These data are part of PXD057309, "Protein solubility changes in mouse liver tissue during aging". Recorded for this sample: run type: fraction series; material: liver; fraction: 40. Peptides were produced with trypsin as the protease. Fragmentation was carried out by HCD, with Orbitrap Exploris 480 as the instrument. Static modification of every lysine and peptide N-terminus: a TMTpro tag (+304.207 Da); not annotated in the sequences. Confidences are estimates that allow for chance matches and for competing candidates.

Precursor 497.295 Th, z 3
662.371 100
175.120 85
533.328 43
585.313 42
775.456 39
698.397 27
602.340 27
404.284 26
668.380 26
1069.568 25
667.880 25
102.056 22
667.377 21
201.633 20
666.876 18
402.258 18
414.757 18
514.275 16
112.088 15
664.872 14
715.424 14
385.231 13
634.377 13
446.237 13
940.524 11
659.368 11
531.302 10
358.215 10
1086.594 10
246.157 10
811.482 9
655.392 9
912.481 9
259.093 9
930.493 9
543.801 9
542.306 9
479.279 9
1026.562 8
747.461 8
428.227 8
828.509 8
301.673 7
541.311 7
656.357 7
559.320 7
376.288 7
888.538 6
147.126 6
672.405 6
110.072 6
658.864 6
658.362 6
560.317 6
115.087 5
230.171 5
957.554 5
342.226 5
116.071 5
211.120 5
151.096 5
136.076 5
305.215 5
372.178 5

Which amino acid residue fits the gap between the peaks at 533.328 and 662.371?
It works out to 129.043, which fits glutamate (E) (residue mass 129.043).

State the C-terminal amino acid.
R = arginine.

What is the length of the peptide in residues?
It contains 10 residues.

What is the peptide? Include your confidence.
{"VEELLAEARR": "99%"}

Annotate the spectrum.
b3+	662.371
y1+	175.120
b2+	533.328
y5-NH3+	585.313
b4+	775.456
y6-NH3+	698.397
y5+	602.340
b1+	404.284
y9-NH3+	1069.568
E immonium	102.056
y3++	201.633
y3+	402.258
y7++	414.757
y4-NH3+	514.275
R-NH3 immonium	112.088
y6+	715.424
y3-NH3+	385.231
a3+	634.377
y8-NH3+	940.524
y4+	531.302
y6++	358.215
y9+	1086.594
y7-NH3+	811.482
int. EE	259.093
y9++	543.801
y8++	479.279
a4+	747.461
int. AEAR	428.227
y7+	828.509
y5++	301.673
a1+	376.288
b5+	888.538
y8+	957.554
cleaved tag	305.215
int. EEL	372.178

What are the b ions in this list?
b1, b2, b3, b4 and b5.